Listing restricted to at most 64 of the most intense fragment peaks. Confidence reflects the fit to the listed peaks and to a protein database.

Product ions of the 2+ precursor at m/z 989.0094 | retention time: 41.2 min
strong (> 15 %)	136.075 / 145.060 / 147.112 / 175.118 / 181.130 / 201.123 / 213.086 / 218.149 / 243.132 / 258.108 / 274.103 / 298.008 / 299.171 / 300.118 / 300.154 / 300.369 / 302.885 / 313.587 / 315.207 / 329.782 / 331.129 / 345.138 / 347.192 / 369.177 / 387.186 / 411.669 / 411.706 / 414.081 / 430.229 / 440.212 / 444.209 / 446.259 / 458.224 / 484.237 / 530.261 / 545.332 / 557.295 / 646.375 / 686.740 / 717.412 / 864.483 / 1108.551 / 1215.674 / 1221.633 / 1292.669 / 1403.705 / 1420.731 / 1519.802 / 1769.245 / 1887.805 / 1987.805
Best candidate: SGELAVQALDQ(deam)FATVVEAK, strong, 95%
Chemical formula: C87H141N21O31; Theoretical neutral mass: 1976.0102 Da; Cleavages seen: 16 of 18; Source protein: Very long-chain specific acyl-CoA dehydrogenase, mitochondrial (Acadvl, P50544); Location: 533-551; Organism: Mus musculus; Stretches of unproven order: S1-G2, D10-Q11
Interpreted peaks: 274.103 = b3; 458.224 = b5; 1221.633 = y11; 1292.669 = y12; 446.259 = y4; 1403.705 = y13-17; 1420.731 = y13; 300.154 = internal GEL; 646.375 = y6; 440.212 = b5-18; 1108.551 = y10; 201.123 = y2-17; 387.186 = b4; 717.412 = y7; 147.112 = y1; 557.295 = b6; 145.060 = b2; 299.171 = internal AVQ; 218.149 = y2; 369.177 = b4-18; 430.229 = a5; 864.483 = y8; 1519.802 = y14; 347.192 = y3; 545.332 = y5; 243.132 = internal EL

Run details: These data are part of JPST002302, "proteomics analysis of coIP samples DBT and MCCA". The sample was sourced from Mus musculus. The digestion used trypsin. Fragmentation by HCD; spectra measured on Q Exactive.